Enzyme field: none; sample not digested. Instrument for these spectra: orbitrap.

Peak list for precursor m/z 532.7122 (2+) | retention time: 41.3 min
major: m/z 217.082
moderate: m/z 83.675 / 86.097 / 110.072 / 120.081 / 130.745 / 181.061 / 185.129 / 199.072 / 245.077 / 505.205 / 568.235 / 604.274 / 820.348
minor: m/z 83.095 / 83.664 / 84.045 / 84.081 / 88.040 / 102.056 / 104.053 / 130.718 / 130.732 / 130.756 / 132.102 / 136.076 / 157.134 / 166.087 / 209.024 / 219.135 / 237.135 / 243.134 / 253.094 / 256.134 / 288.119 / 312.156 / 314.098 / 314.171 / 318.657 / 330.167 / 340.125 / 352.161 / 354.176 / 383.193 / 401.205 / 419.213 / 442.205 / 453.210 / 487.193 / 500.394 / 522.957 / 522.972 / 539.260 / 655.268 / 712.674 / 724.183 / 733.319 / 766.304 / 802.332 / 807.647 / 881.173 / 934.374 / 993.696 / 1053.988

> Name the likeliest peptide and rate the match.
DESEVHDSF [very high, 99%]

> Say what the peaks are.
- 84.045: imm(E-H2O)
- 88.040: a1
- 102.056: imm(E)
- 110.072: imm(H)
- 120.081: imm(F)
- 166.087: y1
- 217.082: a2
- 237.135: internal VH
- 245.077: b2
- 253.094: internal HD
- 314.098: b3-H2O
- 340.125: internal HDS
- 352.161: internal VHD
- 453.210: internal SEVH
- 487.193: y4-H2O
- 505.205: y4
- 604.274: y5
- 733.319: y6
- 802.332: y7-H2O
- 820.348: y7

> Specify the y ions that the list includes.
y1, y4, y5, y6 and y7.

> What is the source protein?
Transmembrane channel-like protein 6 (TMC6, Q7Z403), residues 26 to 34.

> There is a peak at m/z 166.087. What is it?
m/z 166.087 is y1: the last residue (F), charge 1+.

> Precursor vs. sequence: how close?
By calculation the m/z is 532.7120, which means an error of +0.4 ppm.